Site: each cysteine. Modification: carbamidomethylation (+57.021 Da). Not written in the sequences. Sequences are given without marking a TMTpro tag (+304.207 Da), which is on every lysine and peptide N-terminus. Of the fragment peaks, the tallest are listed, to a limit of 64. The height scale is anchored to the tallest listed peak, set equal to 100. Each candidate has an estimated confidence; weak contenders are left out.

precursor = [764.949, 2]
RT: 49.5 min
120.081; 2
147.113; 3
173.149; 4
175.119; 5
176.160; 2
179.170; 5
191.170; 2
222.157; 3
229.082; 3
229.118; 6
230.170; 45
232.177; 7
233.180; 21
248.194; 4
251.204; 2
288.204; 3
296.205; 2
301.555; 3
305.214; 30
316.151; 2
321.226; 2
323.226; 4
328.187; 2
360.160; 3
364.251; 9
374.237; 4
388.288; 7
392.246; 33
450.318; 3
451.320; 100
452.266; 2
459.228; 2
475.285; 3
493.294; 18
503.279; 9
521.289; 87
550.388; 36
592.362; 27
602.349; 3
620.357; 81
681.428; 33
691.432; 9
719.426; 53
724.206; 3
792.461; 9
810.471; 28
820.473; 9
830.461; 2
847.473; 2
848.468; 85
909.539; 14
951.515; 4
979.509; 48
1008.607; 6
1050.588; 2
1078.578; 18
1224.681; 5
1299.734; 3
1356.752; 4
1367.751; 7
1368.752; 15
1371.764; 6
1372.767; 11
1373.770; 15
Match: SEVVEMVK [confident, 99%]
Modified residues: only the fixed ones; Explained intensity: 78%; Bonds covered: 7 of 7; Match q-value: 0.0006; Protein: Phospholipid-transporting ATPase (Atp8a1, A0A8I5ZKC1); Position in protein: 603-610; Precursor neutral mass: 1527.883 Da; Order taken from the database: none
Fragment annotation: y1 (451.320), y2 (550.388), y3 (681.428), y4 (810.471), y5 (909.539), y6 (1008.607), b1 (392.246), b2 (521.289), b3 (620.357), b4 (719.426), b5 (848.468), b6 (979.509), b7 (1078.578), y4-H2O (792.461), b2-H2O (503.279), b3-H2O (602.349), b5-H2O (830.461), a1 (364.251), a2 (493.294), a3 (592.362), a4 (691.432), a5 (820.473), a6 (951.515), a7 (1050.588), int. EV (229.118), int. EVV (328.187), int. VEM (360.160), int. VVEM (459.228), tag ion (305.214)

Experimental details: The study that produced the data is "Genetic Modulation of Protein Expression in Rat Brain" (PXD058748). Sample species: Rattus norvegicus. Sample details: material: whole brain. Digestion was done with trypsin. Spectra were recorded on Orbitrap Fusion using HCD fragmentation.